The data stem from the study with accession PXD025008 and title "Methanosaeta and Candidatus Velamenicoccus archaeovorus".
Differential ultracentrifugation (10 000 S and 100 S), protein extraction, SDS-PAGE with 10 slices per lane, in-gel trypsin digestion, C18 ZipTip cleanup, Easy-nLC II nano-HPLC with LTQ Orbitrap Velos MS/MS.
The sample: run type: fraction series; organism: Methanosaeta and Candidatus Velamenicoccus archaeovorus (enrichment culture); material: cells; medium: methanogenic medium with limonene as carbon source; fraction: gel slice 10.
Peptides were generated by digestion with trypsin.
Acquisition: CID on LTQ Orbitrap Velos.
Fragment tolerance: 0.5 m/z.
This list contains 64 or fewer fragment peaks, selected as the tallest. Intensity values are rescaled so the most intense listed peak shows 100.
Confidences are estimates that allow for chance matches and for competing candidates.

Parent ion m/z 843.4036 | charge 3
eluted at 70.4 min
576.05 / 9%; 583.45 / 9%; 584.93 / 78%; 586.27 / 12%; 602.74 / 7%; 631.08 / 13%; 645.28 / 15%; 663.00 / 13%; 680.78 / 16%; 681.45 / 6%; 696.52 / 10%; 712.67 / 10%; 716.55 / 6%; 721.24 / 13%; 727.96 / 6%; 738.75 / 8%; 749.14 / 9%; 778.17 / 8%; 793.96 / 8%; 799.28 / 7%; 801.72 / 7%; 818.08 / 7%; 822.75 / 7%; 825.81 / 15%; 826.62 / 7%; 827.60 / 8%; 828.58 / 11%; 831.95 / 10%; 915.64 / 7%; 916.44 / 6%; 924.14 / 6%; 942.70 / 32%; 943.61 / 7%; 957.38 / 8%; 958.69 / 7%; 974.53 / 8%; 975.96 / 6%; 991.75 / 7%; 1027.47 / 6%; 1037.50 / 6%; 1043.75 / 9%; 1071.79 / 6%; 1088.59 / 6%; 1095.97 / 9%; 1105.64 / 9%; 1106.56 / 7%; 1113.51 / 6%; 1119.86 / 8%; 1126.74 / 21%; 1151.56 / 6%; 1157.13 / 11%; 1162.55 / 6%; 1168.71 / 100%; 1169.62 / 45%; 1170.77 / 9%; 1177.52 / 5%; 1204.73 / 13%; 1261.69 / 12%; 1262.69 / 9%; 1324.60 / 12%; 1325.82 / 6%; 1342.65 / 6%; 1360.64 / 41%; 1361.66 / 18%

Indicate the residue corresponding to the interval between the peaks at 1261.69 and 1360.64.
The spacing of 98.95 matches valine (V), whose residue mass is 99.07.

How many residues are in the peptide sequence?
It has 22 residues.

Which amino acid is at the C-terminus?
Arginine, R.

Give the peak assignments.
| m/z | ion |
|---|---|
| 1168.71 | y9+ |
| 584.93 | y9++ |
| 1169.62 | y9+ isotope |
| 1360.64 | b13+ |
| 942.70 | y7+ or y16++ |
| 1361.66 | b13+ isotope |
| 645.28 | b6+ |
| 663.00 | y11++ |
| 1204.73 | b11+ |
| 586.27 | y4+ |
| 1261.69 | b12+ |
| 1324.60 | y11+ |
| 828.58 | y6+ |
| 712.67 | y12++ |
| 1262.69 | b12+ isotope |
| 1105.64 | b10+ |
| 974.53 | b9+ |
| 793.96 | b15++ |
| 778.17 | y13++ |
| 915.64 | b17++ |
| 1071.79 | y8+ |
| 1088.59 | b10-NH3+ |

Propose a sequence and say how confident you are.
STQDNVSLEMVGVPENEIFTYR
Reliability: 0.99

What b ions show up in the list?
b6, b9, b10, b11, b12, b13, b15 and b17.

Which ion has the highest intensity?
The peak at m/z 1168.71 comes from y9+, that is, the last 9 residues (PENEIFTYR), charge 1+.

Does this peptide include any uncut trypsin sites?
There are none.

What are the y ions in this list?
y4, y6, y8, y9, y11, y12 and y13.